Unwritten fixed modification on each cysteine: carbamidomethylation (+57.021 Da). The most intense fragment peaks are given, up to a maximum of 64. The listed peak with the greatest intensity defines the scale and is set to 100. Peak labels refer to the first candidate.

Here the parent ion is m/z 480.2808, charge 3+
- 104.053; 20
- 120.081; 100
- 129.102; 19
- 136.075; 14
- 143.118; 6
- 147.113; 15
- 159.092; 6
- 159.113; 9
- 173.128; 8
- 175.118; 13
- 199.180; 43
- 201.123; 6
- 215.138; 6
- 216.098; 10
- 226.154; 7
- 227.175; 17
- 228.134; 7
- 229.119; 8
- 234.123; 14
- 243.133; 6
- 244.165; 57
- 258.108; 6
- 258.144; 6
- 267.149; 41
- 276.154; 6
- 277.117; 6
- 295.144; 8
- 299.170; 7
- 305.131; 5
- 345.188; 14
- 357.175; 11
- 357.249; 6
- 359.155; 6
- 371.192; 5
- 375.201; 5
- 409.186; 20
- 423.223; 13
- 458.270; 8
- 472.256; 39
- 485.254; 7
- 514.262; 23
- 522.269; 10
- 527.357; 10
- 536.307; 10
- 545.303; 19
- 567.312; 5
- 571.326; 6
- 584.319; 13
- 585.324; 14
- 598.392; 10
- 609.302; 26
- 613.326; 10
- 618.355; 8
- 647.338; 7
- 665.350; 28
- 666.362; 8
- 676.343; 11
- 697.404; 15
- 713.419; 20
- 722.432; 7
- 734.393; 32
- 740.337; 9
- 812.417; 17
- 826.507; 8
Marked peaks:
147.113  y1
244.165  y2
357.249  y3
527.357  y5
598.392  y6
713.419  y7
826.507  y8
216.098  b2
514.262  b5
613.326  b6
129.102  y1-18
226.154  y2-18
Best hit: SQVQAVIDAGLLPK (prob. 99%)
Modifications: none
Molecular formula: C64H111N17O20
Matched intensity: 21%
Protein's organism: Psylliodes chrysocephalus
Residues whose order the peaks leave open: S1-Q2, V3-A5, G10-L11
Further peaks fit a co-eluting peptide: NFLVYFR, 2+, precursor 479.76. Ions: y1 175.118, b3 375.201, y3 485.254, y4 584.319, y5 697.404

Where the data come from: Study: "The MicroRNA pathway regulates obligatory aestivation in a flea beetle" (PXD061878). This one is from Psylliodes chrysocephalus. The study asks whether the microRNA pathway regulates obligatory summer dormancy (aestivation) in the cabbage stem flea beetle. Female adults fed dsRNA against Dicer-1 and Drosha, or control dsRNA against GFP, were sampled before aestivation (5 days) and during aestivation (15 days), with controls also at 30 days. Whole-body proteomes were compared by label-free quantification. Sample details: material: whole body, adult females (pool of 4). Digest: trypsin. Instrument used: Q Exactive. Fragmentation used: HCD.